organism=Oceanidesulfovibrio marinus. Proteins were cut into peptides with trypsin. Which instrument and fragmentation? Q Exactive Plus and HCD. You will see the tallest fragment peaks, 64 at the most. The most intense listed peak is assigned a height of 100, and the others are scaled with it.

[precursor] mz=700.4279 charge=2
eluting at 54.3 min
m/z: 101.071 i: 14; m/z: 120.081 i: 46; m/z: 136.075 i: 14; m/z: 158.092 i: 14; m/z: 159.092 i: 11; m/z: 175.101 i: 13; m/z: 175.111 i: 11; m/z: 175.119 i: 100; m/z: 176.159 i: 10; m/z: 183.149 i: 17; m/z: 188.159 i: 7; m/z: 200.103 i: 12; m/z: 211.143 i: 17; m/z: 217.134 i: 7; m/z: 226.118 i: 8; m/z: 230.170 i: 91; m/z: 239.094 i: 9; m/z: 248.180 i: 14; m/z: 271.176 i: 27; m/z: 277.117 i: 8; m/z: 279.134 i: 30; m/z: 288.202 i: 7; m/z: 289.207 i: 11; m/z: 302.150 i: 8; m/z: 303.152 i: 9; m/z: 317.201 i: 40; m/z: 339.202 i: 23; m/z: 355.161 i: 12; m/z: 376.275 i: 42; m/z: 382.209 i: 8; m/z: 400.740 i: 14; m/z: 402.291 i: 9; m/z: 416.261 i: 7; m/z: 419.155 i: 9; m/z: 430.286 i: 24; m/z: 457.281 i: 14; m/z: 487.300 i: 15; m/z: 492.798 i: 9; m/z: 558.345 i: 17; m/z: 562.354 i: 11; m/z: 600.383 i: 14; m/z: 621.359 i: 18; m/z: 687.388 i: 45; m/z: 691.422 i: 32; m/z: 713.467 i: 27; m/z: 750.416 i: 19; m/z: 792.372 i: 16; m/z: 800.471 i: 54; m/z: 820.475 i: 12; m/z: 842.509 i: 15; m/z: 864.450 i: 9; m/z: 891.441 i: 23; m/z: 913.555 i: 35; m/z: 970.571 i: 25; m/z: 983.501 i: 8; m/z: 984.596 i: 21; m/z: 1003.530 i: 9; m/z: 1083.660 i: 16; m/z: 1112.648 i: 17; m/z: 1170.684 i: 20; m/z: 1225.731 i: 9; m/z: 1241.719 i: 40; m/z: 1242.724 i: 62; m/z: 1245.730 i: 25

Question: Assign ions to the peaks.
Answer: 175.119 y1 +R | 288.202 y2 +L | 416.261 y3 +Q | 487.300 y4 +A | 600.383 y5 +I | 713.467 y6 +L | 842.509 y7 +E | 970.571 y8 +Q | 1083.660 y9 +L | 317.201 b1 +(tmt)-S | 430.286 b2 +L | 558.345 b3 +Q | 687.388 b4 +E | 800.471 b5 +L | 913.555 b6 +I | 984.596 b7 +A | 1112.648 b8 +Q | 1225.731 b9 +L | 158.092 y1-17 | 271.176 y2-17 | 289.207 a1 | 402.291 a2 | 691.422 prec-18^2 | 200.103 internal-AQ | 101.071 Q immonium | 230.170 intact tag

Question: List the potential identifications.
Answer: (tmt)-SLQELIAQLR
Confidence: confident, 99%

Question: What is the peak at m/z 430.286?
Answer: m/z: 430.286 | Ion: b2 | Description: the first 2 residues (SL), charge 1+

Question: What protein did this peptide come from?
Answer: HAMP domain-containing protein (E8L03_05900, A0ABX6NFC7), residues 610 to 619; it is shared, with other genes numbering 1.

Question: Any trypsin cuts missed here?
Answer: No missed sites.

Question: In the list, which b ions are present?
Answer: b1, b2, b3, b4, b5, b6, b7, b8 and b9.